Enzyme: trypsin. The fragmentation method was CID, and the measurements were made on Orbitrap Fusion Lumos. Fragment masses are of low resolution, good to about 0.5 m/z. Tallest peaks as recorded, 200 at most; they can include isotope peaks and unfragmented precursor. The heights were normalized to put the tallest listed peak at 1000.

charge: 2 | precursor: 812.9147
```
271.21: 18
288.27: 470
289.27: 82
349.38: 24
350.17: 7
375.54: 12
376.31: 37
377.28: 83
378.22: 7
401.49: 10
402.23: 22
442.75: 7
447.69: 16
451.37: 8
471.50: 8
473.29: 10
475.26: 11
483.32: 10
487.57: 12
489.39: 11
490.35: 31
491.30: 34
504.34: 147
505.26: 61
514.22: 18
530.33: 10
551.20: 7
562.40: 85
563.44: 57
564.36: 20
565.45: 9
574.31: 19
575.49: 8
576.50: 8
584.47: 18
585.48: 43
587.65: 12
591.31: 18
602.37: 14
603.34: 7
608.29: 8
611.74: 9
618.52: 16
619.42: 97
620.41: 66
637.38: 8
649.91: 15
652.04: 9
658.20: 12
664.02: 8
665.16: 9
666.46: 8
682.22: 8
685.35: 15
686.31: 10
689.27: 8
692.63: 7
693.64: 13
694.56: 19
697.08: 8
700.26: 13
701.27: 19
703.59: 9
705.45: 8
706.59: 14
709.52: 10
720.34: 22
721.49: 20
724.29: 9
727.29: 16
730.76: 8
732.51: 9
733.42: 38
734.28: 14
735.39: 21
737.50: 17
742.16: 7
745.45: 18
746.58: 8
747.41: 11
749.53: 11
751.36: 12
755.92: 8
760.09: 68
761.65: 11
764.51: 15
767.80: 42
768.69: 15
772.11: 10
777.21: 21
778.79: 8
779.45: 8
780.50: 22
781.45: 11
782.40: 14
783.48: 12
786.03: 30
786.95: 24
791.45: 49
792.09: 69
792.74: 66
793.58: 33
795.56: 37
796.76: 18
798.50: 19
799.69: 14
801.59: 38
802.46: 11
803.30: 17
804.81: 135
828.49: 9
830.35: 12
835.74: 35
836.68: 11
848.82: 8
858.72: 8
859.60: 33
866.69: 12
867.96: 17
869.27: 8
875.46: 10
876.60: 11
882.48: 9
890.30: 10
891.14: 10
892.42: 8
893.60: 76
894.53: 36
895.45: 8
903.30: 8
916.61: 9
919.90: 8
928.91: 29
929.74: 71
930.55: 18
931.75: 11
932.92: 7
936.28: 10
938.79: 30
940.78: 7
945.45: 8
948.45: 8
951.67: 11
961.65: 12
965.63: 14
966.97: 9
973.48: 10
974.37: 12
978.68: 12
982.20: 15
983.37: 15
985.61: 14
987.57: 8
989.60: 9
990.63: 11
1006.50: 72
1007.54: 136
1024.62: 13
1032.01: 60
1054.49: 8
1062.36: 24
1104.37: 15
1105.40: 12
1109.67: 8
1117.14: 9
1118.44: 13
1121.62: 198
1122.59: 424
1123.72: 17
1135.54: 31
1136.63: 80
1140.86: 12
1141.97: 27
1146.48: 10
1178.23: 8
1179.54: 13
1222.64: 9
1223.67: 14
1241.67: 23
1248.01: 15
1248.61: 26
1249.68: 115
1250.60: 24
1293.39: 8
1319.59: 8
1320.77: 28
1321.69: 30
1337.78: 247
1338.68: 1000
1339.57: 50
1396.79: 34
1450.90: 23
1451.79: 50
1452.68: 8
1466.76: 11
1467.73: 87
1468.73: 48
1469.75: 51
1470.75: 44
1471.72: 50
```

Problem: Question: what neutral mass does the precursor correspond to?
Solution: With 1.00728 as the proton mass, (m/z − 1.00728) × 2 = 1623.815 Da.

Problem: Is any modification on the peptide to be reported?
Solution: Yes, the peptide bears a TMT 6/10/11-plex tag on the N-terminus and carbamidomethylation on C5.

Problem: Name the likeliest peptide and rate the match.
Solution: [TMT6plex]-FLENC[Carbamidomethyl]LDTDLR
Estimated confidence: confident, 99%

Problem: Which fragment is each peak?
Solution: y2 (288.27), a1 (349.38), b1 (377.28), b1 M+1 (378.22), b2 (490.35), y4 (504.34), y4 M+1 (505.26), b3 or y5 (619.42), b4 (733.42), b4 M+1 (734.28), prec-NH3 2+ (804.81), b5 (893.60), b5 M+1 (894.53), b7 (1121.62), y9 (1135.54), y10 (1248.61), b9 (1337.78), b10 (1450.90)

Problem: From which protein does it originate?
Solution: FAD-dependent oxidoreductase domain-containing protein 2 (FOXRED2, Q8IWF2), residues 584 to 594.

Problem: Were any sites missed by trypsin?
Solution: No site was missed.